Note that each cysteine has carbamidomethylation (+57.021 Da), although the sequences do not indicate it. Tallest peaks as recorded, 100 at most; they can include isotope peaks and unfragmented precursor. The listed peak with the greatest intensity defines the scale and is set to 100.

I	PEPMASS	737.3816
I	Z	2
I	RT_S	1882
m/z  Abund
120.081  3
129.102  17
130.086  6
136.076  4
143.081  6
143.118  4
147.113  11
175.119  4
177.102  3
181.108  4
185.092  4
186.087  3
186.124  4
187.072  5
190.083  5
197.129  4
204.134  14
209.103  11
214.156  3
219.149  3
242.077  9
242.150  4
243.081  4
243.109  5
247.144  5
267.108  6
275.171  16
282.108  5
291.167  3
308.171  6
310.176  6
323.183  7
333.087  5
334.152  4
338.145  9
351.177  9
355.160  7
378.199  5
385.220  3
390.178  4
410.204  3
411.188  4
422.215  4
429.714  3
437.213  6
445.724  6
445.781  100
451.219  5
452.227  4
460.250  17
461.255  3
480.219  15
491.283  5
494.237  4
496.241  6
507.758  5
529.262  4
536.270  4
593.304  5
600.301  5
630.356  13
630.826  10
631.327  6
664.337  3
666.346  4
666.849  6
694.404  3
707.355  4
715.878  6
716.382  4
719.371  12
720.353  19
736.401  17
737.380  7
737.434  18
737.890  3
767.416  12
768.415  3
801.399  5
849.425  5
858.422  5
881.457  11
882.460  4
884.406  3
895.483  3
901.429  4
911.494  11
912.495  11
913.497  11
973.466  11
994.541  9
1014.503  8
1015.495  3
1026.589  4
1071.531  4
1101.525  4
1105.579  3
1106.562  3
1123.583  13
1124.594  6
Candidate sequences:
1. (+43.01)-VAHEINHGIGQAGK (confidence 99%)
Chemical formula: C62H100N22O20 | Calculated monoisotopic mass: 1472.7484 Da | Precursor error: +0.2 ppm | Cleavages seen: 13 of 13 | Protein: Suprabasin (SBSN, Q6UWP8) | Position in protein: 97-110 | Species: Homo sapiens | Observed mass: 1472.749 Da | Order not fixed by the main ion series: none
Assignments:
y1	147.113
y2	204.134
y3	275.171
y5	460.250
y7	630.356
y8	767.416
y9	881.457
y10	994.541
y11	1123.583
y12++	630.826
y13++	666.346
b1	143.081
b3	351.177
b4	480.219
b5	593.304
b8	901.429
b8++	451.219
b9	1014.503
b9++	507.758
b10	1071.531
b10++	536.270
b11++	600.301
y1-H2O	129.102
y1-NH3	130.086
y4-H2O	385.220
y11-H2O	1105.579
y11-NH3	1106.562
b8-NH3	884.406
a2	186.124
a3	323.183
a4	452.227
precursor++	737.380
int. HGI	308.171
int. AHE	338.145
int. INHG	422.215
int. HEIN	494.237
y5 iso1	461.255
y12++ iso1	631.327
y13++ iso1	666.849
y8 iso1	768.415
y9 iso1	882.460
y11 iso1	1124.594

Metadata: The sample is from Homo sapiens. The sample: clinical group: histologically normal; time: adult; material: esophagus; extract: basic reversed-phase peptide fractionation; method: basic reversed-phase fractionation, LTQ Orbitrap Elite; fraction: 13. The sample was digested using trypsin. Fragmentation method: HCD.